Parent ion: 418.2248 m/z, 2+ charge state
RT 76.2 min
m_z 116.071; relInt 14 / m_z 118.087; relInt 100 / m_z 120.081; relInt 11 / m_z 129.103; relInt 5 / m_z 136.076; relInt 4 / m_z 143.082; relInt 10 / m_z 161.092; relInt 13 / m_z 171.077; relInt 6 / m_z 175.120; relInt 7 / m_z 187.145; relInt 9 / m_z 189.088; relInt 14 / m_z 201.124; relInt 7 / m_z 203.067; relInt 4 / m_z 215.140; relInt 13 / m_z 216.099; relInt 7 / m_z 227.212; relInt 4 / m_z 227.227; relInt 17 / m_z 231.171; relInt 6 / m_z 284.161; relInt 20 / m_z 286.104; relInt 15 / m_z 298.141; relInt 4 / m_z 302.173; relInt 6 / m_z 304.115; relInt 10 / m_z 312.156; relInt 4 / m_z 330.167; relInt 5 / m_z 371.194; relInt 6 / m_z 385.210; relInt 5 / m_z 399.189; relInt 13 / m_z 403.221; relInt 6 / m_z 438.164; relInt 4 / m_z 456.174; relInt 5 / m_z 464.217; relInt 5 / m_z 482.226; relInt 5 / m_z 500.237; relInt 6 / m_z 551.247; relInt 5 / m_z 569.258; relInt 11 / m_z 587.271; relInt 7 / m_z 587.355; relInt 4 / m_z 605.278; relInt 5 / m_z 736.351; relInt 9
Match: STLTDSLV (confidence 0.98)
PTMs: none
Formula: C35H62N8O15
Theoretical neutral mass: 834.4335 Da
Mass error: +1.9 ppm
Cleavages seen: 5 of 7
Observed mass: 834.435 Da
Specificity: one end was not made by the enzyme
Residues the ladder does not order: S1-T2, D5-S6
Fragment annotation: 118.087: y1 +V | 231.171: y2 +L | 189.088: b2 +ST | 302.173: b3 +L | 403.221: b4 +T | 605.278: b6 +DS | 171.077: b2-H2O | 284.161: b3-H2O | 385.210: b4-H2O | 500.237: b5-H2O | 587.271: b6-H2O | 161.092: a2 | 187.145: internal TL-CO | 201.124: internal SL | 203.067: internal DS | 215.140: internal TL | 286.104: internal TDS-H2O | 304.115: internal TDS | 312.156: internal LTD-H2O | 330.167: internal LTD

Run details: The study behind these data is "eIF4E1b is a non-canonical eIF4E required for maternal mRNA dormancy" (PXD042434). The sample was obtained from Danio rerio. Protease for the digest: trypsin. Fragmented using HCD.